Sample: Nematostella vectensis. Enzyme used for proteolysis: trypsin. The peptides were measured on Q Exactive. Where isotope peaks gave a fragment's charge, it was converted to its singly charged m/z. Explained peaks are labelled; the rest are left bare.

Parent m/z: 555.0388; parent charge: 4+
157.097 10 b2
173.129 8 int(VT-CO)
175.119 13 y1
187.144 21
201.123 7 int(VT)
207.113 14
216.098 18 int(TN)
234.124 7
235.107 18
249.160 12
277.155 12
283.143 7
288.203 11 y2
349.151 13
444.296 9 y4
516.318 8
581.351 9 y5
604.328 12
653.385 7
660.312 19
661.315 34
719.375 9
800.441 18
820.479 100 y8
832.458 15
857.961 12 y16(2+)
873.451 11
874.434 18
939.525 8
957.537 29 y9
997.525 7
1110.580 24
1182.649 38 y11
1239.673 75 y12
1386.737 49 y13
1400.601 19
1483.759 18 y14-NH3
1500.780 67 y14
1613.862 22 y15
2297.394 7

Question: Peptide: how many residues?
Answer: 21 amino acid residues.

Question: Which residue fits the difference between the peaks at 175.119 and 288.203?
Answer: The gap is 113.084, which matches leucine or isoleucine (L/I), residue mass 113.084.

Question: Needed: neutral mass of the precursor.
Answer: Using (m/z − 1.00728) × 4, the mass is 2216.126 Da.

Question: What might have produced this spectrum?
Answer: GVTNMTINFGPQHPAAHGVLR [99%]

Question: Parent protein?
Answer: Complex I-49kD (NEMVEDRAFT_v1g110807, A7SAD2), residues 25 to 45.

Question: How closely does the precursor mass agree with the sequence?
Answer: Referenced to the computed m/z of 555.0391, the error is -0.5 ppm.

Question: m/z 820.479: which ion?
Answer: m/z 820.479 is y8: the last 8 residues (PAAHGVLR), charge 1+.